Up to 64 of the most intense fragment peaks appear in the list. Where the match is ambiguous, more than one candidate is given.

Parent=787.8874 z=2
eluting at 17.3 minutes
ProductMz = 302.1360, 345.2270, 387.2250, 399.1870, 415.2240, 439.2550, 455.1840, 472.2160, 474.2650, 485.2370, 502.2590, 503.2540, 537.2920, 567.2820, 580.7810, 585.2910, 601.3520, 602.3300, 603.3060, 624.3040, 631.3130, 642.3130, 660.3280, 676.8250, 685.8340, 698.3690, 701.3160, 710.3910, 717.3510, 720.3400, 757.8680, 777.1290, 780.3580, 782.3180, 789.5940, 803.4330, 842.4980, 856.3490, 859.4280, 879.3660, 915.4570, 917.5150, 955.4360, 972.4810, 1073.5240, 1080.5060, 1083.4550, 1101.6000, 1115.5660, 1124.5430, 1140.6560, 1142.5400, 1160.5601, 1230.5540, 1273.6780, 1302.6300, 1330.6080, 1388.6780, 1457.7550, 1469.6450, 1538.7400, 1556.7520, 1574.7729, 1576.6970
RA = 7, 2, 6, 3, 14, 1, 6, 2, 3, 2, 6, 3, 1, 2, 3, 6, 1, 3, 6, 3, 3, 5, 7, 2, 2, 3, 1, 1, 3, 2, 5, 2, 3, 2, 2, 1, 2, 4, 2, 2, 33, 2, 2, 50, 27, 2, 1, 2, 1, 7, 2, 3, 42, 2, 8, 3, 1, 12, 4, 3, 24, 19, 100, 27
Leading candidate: SVDISTGPTDEQVAR, 0.99
Molecular formula: C64H107N19O27
Theoretical neutral mass: 1573.7584 Da
Bonds covered: 9 of 14
Measured neutral mass: 1573.760 Da
Cleavage: one end was not made by the enzyme
Order not fixed by the main ion series: S1-V2, P8-T9, E11-Q12, V13-R15
Ions assigned: [(345.2270, "y3"), (602.3300, "y5"), (717.3510, "y6"), (915.4570, "y8"), (972.4810, "y9"), (1073.5240, "y10"), (1160.5601, "y11"), (580.7810, "y11^2+"), (1388.6780, "y13"), (302.1360, "b3"), (415.2240, "b4"), (502.2590, "b5"), (603.3060, "b6"), (660.3280, "b7"), (1230.5540, "b12"), (1142.5400, "y11-18"), (685.8340, "y13-18^2+"), (585.2910, "b6-18"), (642.3130, "b7-18"), (955.4360, "b10-18"), (387.2250, "a4"), (1574.7729, "p")]

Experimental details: The sample material stems from Phytophthora nicotianae. Digest: trypsin. The mass spectrometer used for acquisition was timsTOF Pro.